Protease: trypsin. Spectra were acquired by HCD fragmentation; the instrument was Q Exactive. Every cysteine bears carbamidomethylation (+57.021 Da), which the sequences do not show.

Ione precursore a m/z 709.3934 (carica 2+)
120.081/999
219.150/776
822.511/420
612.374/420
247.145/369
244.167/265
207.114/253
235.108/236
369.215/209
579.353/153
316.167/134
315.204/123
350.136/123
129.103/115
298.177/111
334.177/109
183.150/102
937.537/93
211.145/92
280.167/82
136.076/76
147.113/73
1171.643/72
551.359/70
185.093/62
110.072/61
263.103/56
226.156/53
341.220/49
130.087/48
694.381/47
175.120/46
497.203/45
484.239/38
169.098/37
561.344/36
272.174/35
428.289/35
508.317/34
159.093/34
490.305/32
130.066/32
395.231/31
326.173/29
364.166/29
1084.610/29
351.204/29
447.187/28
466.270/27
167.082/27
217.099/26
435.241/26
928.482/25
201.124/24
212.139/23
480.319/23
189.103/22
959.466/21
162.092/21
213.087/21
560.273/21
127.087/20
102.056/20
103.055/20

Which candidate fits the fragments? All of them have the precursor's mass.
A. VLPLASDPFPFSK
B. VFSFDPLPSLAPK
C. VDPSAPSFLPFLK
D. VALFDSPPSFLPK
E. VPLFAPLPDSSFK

Select B (VFSFDPLPSLAPK). b and y ions matched: 1 for A, 11 for B, 1 for C, 2 for D and 1 for E.

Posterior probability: 99%
Peak assignments:
- 147.113: y1
- 244.167: y2
- 315.204: y3
- 428.289: y4
- 612.374: y6
- 822.511: y8
- 937.537: y9
- 1084.610: y10
- 1171.643: y11
- 247.145: b2
- 334.177: b3
- 129.103: y1-H2O
- 130.087: y1-NH3
- 226.156: y2-H2O
- 298.177: y3-NH3
- 316.167: b3-H2O
- 219.150: a2
- 167.082: int(PS-H2O)
- 169.098: int(AP)
- 183.150: int(PL-CO)
- 185.093: int(PS)
- 201.124: int(SL)
- 207.114: int(FS-CO)
- 211.145: int(PL)
- 213.087: int(DP)
- 217.099: int(FS-H2O)
- 235.108: int(FS)
- 263.103: int(FD)
- 326.173: int(DPL)
- 350.136: int(SFD)
- 369.215: int(PSLA)
- 395.231: int(PLPS)
- 447.187: int(SFDP)
- 466.270: int(PSLAP)
- 497.203: int(FSFD)
- 508.317: int(PLPSL)
- 579.353: int(PLPSLA)
- 120.081: F immonium